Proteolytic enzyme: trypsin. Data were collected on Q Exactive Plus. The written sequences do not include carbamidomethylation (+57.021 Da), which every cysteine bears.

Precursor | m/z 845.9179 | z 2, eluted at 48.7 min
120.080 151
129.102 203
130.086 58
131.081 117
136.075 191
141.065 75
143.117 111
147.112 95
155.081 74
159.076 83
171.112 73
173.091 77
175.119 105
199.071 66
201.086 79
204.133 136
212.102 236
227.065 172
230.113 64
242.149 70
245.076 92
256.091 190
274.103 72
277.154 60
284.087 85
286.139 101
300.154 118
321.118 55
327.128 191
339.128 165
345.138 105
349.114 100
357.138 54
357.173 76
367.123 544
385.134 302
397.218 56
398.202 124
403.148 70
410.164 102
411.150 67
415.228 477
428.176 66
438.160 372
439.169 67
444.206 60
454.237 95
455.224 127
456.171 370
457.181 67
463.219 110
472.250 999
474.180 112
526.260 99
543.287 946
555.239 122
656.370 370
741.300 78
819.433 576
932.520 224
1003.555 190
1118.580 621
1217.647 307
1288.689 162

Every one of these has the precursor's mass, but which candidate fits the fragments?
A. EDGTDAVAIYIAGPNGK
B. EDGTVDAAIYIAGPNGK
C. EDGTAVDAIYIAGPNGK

C, namely EDGTAVDAIYIAGPNGK. Compare the matched b and y ions: 12 for A, 12 for B and 15 for C.

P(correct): 99%
Peak assignments:
- 472.25: y5
- 543.29: y6
- 1118.58: y11
- 819.43: y8
- 415.23: y4
- 456.17: b5-H2O
- 656.37: y7
- 1217.65: y12
- 385.13: b4-H2O
- 212.10: PN internal
- 932.52: y9
- 129.10: y1-H2O
- 136.08: imm. Y
- 1003.56: y10
- 227.07: b2-H2O
- 1288.69: y13
- 204.13: y2
- 455.22: y5-NH3
- 398.20: y4-NH3
- 555.24: b6-H2O
- 300.15: DAI internal
- 131.08: GT-CO internal
- 474.18: b5
- 143.12: AV-CO internal
- 463.22: DAIY internal
- 345.14: DGTA internal
- 286.14: AVD internal
- 526.26: y6-NH3
- 147.11: y1
- 245.08: b2
- 284.09: b3-H2O
- 159.08: GT internal
- 741.30: b8-H2O
- 173.09: TA internal
- 357.17: AVDA internal
- 141.07: GT-H2O internal
- 155.08: GP internal
- 171.11: AV internal
- 274.10: a3
- 403.15: b4
- 242.15: IAG internal
- 230.11: GTA internal
- 277.15: IY internal
- 130.09: y1-NH3
- 397.22: y4-H2O